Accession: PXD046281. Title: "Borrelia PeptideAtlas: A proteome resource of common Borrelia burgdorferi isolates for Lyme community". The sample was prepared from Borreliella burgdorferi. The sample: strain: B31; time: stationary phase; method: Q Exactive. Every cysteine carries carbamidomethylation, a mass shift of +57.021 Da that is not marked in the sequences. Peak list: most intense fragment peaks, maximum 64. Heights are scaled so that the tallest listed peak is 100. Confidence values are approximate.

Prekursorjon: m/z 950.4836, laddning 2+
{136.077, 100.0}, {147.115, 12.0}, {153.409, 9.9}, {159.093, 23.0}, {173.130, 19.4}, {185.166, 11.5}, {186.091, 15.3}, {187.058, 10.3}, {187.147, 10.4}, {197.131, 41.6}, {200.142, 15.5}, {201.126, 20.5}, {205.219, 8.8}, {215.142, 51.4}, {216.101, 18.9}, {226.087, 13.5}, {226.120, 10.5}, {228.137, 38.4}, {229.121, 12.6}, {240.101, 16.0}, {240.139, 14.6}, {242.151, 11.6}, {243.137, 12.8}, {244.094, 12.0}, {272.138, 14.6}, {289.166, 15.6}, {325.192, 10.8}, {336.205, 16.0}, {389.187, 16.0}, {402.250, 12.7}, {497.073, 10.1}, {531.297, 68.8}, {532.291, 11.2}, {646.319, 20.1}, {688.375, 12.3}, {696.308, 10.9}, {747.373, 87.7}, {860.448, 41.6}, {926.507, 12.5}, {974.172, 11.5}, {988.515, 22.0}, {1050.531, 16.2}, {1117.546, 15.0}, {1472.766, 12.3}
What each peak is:
y2	289.166
y3	402.250
y4	531.297
y5	646.319
y6	747.373
y7	860.448
y8	988.515
y9	1117.546
y12	1472.766
y2-17	272.138
Assignment: (ac)-GSIQIEIEQLTDEINR (99%)
Modified residues: acetylation on the N-terminus
Mass error: -3.1 ppm
Stretches of unproven order: G1-Q4, I5-I7, N15-R16